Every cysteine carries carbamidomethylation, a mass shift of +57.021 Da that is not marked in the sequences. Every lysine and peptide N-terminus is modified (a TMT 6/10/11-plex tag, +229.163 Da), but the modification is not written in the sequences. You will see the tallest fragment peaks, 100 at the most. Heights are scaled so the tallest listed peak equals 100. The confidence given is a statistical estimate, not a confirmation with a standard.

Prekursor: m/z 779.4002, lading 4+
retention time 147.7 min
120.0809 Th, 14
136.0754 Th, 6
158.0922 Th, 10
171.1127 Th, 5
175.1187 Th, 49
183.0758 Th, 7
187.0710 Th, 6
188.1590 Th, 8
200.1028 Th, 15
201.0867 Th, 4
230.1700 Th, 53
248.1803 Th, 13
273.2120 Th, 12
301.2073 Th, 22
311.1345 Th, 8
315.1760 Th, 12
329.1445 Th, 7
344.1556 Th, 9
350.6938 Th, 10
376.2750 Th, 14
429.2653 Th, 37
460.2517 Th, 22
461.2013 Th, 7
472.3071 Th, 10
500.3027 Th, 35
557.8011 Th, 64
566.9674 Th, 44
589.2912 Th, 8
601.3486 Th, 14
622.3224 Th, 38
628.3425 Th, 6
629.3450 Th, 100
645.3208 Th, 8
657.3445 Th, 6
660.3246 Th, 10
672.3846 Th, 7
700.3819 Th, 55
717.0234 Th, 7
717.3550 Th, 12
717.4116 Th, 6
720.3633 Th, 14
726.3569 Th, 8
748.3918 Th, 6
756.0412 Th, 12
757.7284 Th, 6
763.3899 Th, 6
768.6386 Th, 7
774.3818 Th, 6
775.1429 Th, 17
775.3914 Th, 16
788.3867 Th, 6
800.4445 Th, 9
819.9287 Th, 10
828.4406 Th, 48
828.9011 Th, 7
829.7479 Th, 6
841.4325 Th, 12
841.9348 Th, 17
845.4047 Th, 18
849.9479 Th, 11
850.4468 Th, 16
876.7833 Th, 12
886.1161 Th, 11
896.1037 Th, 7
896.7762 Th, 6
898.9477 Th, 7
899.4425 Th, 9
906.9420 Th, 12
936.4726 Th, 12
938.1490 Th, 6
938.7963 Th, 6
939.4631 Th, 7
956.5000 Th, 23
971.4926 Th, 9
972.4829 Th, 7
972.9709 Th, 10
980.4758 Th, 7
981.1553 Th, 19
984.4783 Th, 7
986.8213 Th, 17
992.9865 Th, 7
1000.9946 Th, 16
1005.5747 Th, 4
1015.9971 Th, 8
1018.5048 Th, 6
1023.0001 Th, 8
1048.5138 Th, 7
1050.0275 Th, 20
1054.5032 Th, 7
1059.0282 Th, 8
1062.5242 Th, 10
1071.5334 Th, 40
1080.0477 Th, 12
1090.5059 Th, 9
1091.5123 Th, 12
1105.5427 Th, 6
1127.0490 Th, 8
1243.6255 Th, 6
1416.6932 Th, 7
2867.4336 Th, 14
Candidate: AQAEAQQPTFDALRDELRGAQEVGER
P(correct): 99%
Modified residues: only the fixed ones; Monoisotopic mass: 3113.5693 Da; Precursor mass error: +0.8 ppm; Backbone bonds with an ion: 16 of 25; Source protein: Plectin (PLEC, Q15149); Location: 1274-1299; Order taken from the database: P8-D11, A12-D15, L17-R18, V23-E25
Assignments:
- 629.3450: b4
- 557.8011: y10++
- 700.3819: b5
- 230.1700: cleaved tag
- 175.1187: y1
- 828.4406: b6
- 566.9674: y15+++
- 1071.5334: y19-NH3++
- 622.3224: y11++
- 429.2653: b2
- 500.3027: b3
- 956.5000: b7
- 301.2073: b1
- 460.2517: y4
- 845.4047: y8
- 775.1429: precursor-NH3++++
- 841.9348: y15-NH3++ 13C
- 775.3914: precursor-NH3++++ 13C
- 850.4468: y15++ 13C
- 1000.9946: b16++
- 200.1028: internal-QA
- 120.0809: Imm-F
- 720.3633: y19+++
- 601.3486: a4
- 717.3550: y6
- 936.4726: b15++
- 1080.0477: y19++
- 841.4325: y15-NH3++
- 273.2120: a1
- 849.9479: y15++
- 158.0922: y1-NH3
- 472.3071: a3
- 899.4425: y16-NH3++ 13C
- 800.4445: a6
- 344.1556: y3-NH3
- 645.3208: internal-PTFDAL
- 589.2912: y5
- 1023.0001: y18-NH3++
- 311.1345: internal-QAE-H2O
- 329.1445: internal-QAE
- 461.2013: internal-PTFD
- 183.0758: internal-AE-H2O
- 1416.6932: b11
- 898.9477: y16-NH3++
- 972.4829: y17-NH3++
- 984.4783: y9-NH3
- 672.3846: a5
- 896.1037: y24+++
- 938.7963: y25+++
- 788.3867: y7
- 187.0710: internal-DA
- 201.0867: internal-AE

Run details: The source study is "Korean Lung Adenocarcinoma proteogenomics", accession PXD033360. The sample material stems from Homo sapiens. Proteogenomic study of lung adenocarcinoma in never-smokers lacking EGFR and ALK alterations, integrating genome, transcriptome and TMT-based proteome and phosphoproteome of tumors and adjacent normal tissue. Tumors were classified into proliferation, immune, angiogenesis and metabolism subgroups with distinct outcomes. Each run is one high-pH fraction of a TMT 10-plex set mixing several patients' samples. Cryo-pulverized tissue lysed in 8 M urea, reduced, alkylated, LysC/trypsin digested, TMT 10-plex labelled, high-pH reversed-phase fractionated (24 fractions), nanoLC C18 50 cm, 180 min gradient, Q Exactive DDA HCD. The proteins had been digested by trypsin. Tandem mass spectra were obtained on Q Exactive by means of HCD fragmentation.